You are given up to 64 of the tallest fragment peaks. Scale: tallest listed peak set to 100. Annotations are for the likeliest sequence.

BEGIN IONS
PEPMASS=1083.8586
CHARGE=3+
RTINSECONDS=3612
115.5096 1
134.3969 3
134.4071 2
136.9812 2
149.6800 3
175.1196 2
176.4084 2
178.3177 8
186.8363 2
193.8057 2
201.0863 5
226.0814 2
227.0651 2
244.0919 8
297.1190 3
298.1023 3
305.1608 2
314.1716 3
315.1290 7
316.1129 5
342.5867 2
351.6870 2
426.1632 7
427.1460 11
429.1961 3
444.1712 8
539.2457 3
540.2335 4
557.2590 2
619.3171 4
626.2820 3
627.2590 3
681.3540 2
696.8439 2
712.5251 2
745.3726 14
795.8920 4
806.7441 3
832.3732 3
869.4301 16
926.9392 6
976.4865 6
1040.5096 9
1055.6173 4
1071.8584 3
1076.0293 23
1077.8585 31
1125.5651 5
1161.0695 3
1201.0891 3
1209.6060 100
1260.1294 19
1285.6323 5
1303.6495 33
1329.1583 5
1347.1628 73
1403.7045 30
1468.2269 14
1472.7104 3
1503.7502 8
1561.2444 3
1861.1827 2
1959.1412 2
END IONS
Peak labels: {"y_1": 175.1196, "y_5": 619.3171, "y_13++": 696.8439, "y_14++": 745.3726, "y_15++": 795.8920, "y_16++": 869.4301, "y_17++": 926.9392, "y_18++": 976.4865, "y_19++": 1040.5096, "y_20++": 1076.0293, "y_21++": 1125.5651, "y_22++": 1161.0695, "y_23++": 1209.6060, "y_24++": 1260.1294, "y_25++": 1303.6495, "y_26++": 1347.1628, "y_27++": 1403.7045, "y_28++": 1468.2269, "y_29++": 1503.7502, "y_30++": 1561.2444, "b_2": 244.0919, "b_3": 315.1290, "b_4": 444.1712, "b_5": 557.2590, "b_8": 832.3732, "y_14-NH3": 1472.7104, "y_23-NH3++": 1201.0891, "b_2-H2O": 226.0814, "b_2-NH3": 227.0651, "b_3-H2O": 297.1190, "b_3-NH3": 298.1023, "b_4-H2O": 426.1632, "b_4-NH3": 427.1460, "b_5-H2O": 539.2457, "b_5-NH3": 540.2335, "b_6-H2O": 626.2820, "b_6-NH3": 627.2590, "parent-H2O+++": 1077.8585, "internal AE": 201.0863, "internal AEL": 314.1716, "internal DAE": 316.1129, "internal DAEL": 429.1961}
Top hit: QDAELSSTPAVAQVDFTPSSPTASSRPPSYR (prob. 99%)
Formula: C139H217N39O51
Calculated mass: 3248.5586 Da
Share of listed intensity explained: 89%
Bonds covered: 20 of 30
Measured neutral mass: 3248.554 Da

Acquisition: Species in the dataset: Yarrowia lipolytica and Rhodotorula toruloides. Recorded for this sample: strain: IFO0880; material: cells; method: label-free data-dependent acquisition, Orbitrap Fusion Lumos. The protease used was trypsin. Acquired with HCD fragmentation.